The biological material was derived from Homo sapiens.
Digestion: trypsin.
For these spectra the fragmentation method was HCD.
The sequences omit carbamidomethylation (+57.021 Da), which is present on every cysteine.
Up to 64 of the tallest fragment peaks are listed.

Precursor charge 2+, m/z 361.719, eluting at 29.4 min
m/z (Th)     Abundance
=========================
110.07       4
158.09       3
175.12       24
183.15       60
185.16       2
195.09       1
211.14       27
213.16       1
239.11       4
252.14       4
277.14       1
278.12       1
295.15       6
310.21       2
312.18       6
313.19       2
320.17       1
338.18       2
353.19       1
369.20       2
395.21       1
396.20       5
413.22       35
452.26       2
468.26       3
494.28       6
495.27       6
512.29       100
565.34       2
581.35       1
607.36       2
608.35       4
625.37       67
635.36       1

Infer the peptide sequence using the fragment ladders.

Neutral mass 721.423 Da (precursor m/z 361.719, 2+).

Series: y; read from: C-terminus; start: water plus a proton (19.018):
y1 175.12: +156.10 = R
y2 312.18: +137.06 = H
y3 413.22: +101.04 = T
y4 512.29: +99.07 = V
y5 625.37: +113.08 = L/I
The whole peptide (MH+) lies 97.06 above the last y ion, matching P

From the N-terminus, the b series, with one proton (1.007) as its origin:
b2 211.14: +210.13 = a gap that fits L/I + P (order open)
b3 310.21: +99.07 = V
From the final b ion to the full peptide (MH+, water subtracted): 394.21 = an unread stretch

Matched to PLVTHR, 721.424 Da calc. Caveat: nothing in these steps tells L from I.

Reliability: 99%
Assigned peaks: H immonium at 110.07, y_1-NH3 at 158.09, y_1 at 175.12, a_2 at 183.15, int(LV-CO) at 185.16, b_2 at 211.14, int(LV) at 213.16, int(TH) at 239.11, y_2-NH3 at 295.15, b_3 at 310.21, y_2 at 312.18, y_5++ at 313.19, int(VTH-H2O) at 320.17, int(VTH) at 338.18, y_3-H2O at 395.21, y_3-NH3 at 396.20, y_3 at 413.22, y_4-H2O at 494.28, y_4-NH3 at 495.27, y_4 at 512.29, y_5-H2O at 607.36, y_5-NH3 at 608.35, y_5 at 625.37